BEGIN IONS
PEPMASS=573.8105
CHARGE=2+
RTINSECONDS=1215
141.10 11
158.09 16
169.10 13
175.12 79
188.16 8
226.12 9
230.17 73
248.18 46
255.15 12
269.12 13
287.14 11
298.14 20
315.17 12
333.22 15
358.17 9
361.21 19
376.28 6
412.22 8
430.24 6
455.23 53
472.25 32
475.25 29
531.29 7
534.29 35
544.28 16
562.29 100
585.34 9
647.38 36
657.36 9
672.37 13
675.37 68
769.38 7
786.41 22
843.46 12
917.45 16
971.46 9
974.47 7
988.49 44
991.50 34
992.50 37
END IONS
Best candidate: [TMT6plex]-MNSLPAER (secure, 99%)
Mods: a TMT 6/10/11-plex tag on the N-terminus | Molecular formula: C45[13C]4H84N13[15N]O15S | Bonds covered: 6 of 7 | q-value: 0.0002 | From protein: Glycylpeptide N-tetradecanoyltransferase 1 (Nmt1, Q8K1Q0) | Protein positions: 81-88 | Organism: Rattus norvegicus | Measured neutral mass: 1145.606 Da | Order not shown by the fragments: P5-A6
Fragment assignments:
ion	m/z
y(1) +R	175.12
y(4) +PAE	472.25
y(5) +L	585.34
y(6) +S	672.37
y(7) +N	786.41
b(1) +[TMT6plex]-M	361.21
b(2) +N	475.25
b(3) +S	562.29
b(4) +L	675.37
b(6) +PA	843.46
y(1)-NH3	158.09
y(2)-NH3	287.14
y(3)-NH3	358.17
y(4)-NH3	455.23
y(7)-NH3	769.38
b(3)-H2O	544.28
b(4)-H2O	657.36
a(1)	333.22
a(3)	534.29
a(4)	647.38
internal PA-CO	141.10
internal PA	169.10
internal PAE	298.14
internal NSL	315.17
internal NSLP	412.22
tag ion	230.17

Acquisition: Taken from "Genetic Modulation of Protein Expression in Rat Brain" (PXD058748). Sampled organism(s): Rattus norvegicus. Sample conditions: material: whole brain. The proteins had been digested by trypsin. The mass spectrometer used was Orbitrap Fusion, with HCD as the fragmentation method.